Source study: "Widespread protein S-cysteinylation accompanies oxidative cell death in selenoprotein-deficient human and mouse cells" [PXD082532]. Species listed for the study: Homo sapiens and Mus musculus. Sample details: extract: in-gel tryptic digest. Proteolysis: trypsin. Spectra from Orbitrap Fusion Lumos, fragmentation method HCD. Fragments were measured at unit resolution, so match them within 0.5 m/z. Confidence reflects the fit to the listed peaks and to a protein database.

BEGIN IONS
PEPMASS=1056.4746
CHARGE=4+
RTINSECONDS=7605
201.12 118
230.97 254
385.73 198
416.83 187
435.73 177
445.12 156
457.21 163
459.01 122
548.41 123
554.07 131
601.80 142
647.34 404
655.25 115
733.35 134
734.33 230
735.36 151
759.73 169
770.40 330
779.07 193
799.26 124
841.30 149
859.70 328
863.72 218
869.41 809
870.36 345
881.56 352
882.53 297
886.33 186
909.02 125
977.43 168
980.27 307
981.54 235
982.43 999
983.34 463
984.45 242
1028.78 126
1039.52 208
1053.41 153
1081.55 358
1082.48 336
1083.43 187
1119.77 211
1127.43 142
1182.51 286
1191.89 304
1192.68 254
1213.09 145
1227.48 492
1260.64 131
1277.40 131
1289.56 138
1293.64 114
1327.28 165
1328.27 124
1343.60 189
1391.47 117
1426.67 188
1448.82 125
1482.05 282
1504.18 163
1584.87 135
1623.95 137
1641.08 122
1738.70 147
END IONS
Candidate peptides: unidentified